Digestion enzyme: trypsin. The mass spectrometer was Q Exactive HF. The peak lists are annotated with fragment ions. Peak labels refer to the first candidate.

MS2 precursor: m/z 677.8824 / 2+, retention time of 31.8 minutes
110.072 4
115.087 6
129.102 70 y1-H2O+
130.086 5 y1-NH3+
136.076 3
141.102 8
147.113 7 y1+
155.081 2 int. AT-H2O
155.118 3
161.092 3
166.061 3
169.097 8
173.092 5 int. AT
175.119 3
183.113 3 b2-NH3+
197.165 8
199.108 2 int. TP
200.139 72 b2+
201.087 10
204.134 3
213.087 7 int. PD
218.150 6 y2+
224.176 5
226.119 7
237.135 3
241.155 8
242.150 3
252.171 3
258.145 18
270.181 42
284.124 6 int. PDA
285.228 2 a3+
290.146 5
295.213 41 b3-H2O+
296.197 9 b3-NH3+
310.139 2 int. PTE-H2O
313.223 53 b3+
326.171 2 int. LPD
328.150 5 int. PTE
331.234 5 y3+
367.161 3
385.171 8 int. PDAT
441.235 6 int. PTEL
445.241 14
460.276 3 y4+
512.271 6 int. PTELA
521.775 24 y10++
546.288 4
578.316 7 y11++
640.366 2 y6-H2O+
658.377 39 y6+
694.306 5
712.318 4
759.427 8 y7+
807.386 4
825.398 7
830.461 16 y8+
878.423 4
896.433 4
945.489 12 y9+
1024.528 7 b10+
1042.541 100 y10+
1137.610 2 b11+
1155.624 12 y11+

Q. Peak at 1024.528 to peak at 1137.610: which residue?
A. That is a gap of 113.082, so it matches leucine or isoleucine (L/I) (residue mass 113.084).

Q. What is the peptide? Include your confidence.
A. AKLPDATPTELAK
Certainty: 99%